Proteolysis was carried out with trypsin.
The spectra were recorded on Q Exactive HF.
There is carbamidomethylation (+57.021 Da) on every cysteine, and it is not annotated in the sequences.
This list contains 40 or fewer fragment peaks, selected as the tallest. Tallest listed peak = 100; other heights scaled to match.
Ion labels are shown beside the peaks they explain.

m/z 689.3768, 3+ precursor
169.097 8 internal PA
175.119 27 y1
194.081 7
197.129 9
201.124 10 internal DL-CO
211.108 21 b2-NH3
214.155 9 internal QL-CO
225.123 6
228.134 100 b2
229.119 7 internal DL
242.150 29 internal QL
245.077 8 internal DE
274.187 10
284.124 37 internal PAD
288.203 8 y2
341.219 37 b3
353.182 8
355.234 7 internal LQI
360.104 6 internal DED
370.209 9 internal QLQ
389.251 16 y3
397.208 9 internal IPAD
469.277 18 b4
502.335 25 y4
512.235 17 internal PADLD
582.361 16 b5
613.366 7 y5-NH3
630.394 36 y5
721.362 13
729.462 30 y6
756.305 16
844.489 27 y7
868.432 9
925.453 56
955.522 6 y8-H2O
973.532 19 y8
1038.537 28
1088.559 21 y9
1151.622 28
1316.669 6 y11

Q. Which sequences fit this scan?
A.
1. VQLQIPADLDEDVQLTLR	99%
Probable co-eluting peptide: VQLIGFGNFEVR (2+), giving y2 274.187, y6 721.362, y7 868.432, y8 925.453, y9 1038.537, y10 1151.622